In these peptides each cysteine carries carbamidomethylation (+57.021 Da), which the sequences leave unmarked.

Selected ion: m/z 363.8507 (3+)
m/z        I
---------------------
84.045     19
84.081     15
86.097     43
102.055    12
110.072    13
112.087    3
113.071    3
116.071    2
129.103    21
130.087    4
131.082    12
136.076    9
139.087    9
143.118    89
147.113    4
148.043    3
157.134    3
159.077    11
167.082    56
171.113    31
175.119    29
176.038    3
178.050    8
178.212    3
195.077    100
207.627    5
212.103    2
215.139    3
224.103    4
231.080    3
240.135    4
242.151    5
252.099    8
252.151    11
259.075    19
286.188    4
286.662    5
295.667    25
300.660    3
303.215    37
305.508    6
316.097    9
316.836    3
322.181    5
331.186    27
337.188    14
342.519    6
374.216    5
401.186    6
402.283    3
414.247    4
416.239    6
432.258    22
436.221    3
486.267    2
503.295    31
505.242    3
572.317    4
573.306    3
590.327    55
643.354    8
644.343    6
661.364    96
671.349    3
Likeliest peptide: (-18.01)-EM(+15.99)GIASAEKR - very high
Modified residues: cyclisation to pyroglutamate on the N-terminus and oxidation on M2; Chemical formula: C44H76N14O16S; Theoretical neutral mass: 1088.5284 Da; Precursor mass error: +1.7 ppm; Matched intensity: 80%; Bonds covered: 8 of 9; Neutral mass: 1088.530 Da
Ion assignments: 195.077: b2-CH4SO; 661.364: y6; 143.118: int. GI-CO; 590.327: y5; 86.097: imm. L/I; 303.215: y2; 503.295: y4; 171.113: int. GI; 175.119: y1; 331.186: y6++; 295.667: y5++; 432.258: y3; 259.075: b2; 84.045: a1; 84.081: imm. K-NH3; 102.055: imm. E; 131.082: int. AS-CO; 252.151: y4++; 159.077: int. AS; 316.097: b3; 643.354: y6-H2O; 252.099: b3-CH4SO; 342.519: precursor-CH4SO+++; 416.239: y8++; 644.343: y6-NH3; 242.151: int. GIA; 322.181: y6-H2O++; 207.627: y3-H2O++; 286.662: y5-H2O++; 572.317: y5-H2O; 286.188: y2-NH3; 414.247: y3-H2O; 573.306: y5-NH3; 436.221: b5-CH4SO; 231.080: a2; 112.087: imm. R-NH3; 486.267: y4-NH3

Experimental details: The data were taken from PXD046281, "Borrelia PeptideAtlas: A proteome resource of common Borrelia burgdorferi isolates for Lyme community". Sample organism: Borreliella burgdorferi. Experimental condition: run type: fraction series; strain: B31-5A4; extract: total proteome, high pH reversed-phase fractionation; fraction: fraction 8.